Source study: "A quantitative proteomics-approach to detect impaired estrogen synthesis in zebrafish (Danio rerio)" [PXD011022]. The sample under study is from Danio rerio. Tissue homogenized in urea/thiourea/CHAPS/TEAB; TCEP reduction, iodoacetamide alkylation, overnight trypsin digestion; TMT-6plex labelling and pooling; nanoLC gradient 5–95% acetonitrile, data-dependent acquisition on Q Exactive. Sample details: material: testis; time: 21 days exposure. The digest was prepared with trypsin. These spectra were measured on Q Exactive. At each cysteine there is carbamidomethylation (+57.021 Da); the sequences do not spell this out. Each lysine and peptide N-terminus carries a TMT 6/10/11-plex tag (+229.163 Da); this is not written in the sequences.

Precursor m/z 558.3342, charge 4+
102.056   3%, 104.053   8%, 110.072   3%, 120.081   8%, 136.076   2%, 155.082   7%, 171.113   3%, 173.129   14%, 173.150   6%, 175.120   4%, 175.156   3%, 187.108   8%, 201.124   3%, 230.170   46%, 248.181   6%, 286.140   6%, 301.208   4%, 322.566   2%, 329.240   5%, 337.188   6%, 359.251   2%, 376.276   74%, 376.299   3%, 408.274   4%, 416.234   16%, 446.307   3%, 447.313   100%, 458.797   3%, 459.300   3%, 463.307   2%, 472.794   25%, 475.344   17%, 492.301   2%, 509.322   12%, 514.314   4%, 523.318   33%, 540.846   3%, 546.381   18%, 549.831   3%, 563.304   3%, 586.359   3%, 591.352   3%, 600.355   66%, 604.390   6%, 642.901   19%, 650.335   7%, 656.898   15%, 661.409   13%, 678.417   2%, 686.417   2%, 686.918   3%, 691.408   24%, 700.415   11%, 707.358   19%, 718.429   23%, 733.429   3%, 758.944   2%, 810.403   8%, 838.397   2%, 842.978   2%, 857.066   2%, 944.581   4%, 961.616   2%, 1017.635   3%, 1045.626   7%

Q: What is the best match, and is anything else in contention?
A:
1) VKEETPGLSIGDVAK: 0.99

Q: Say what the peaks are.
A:
447.313 y2
376.276 y1
600.355 b7^2+
230.170 cleaved tag
523.318 b5^2+
472.794 b4^2+
691.408 b9-H2O^2+
718.429 y5
546.381 y3
656.898 b8^2+
173.129 internal LS-CO
661.409 y4
700.415 b9^2+
155.082 internal PG
1045.626 b5
286.140 internal IGD
329.240 b1
944.581 b4
514.314 b5-H2O^2+
408.274 b3^2+
201.124 internal LS
171.113 internal GL
1017.635 a5
102.056 immonium E
591.352 b7-H2O^2+
359.251 y1-NH3
842.978 b12^2+
Likely also present: ADFSGMTEEVK [z=3] - b2 416.234, y2 475.344, b3 563.304, y3 604.390, b4 650.335, b5 707.358, y4 733.429, b6 838.397